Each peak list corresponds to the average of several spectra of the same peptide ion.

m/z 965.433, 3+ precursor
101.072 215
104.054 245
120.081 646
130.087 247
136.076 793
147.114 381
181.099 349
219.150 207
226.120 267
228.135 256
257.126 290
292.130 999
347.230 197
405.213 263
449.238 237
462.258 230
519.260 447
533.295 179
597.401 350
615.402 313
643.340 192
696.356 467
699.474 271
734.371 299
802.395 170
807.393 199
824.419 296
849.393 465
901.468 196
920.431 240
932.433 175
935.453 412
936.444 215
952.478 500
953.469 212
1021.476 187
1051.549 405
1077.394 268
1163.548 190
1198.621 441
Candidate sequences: {"YQLNPQ(+0.98)GMDTSN(+0.98)MDVFVQQYADTVK": "65%", "YQLN(+0.98)PQGMDTSN(+0.98)MDVFVQQYADTVK": "35%"}
These differ only in where the modification sits.
Protein match: Thiol:disulfide interchange protein DsbA (dsbA, P0AEG4); Species: Escherichia coli
Identified fragments, assuming the first:
| m/z | ion |
|---|---|
| 101.072 | immonium Q |
| 104.054 | immonium M |
| 120.081 | immonium F |
| 130.087 | y1-NH3 |
| 136.076 | immonium Y |
| 147.114 | y1 |
| 228.135 | LN internal |
| 257.126 | QQ internal |
| 292.130 | b2 |
| 347.230 | y3 |
| 405.213 | b3 |
| 462.258 | y4 |
| 519.260 | b4 |
| 533.295 | y5 |
| 696.356 | y6 |
| 807.393 | y7-NH3 |
| 824.419 | y7 |
| 935.453 | y8-NH3 |
| 936.444 | y8-NH3 isotope |
| 952.478 | y8 |
| 953.469 | y8 isotope |
| 1051.549 | y9 |
| 1198.621 | y10 |

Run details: organism=Escherichia coli. MS2 fragmentation method: HCD.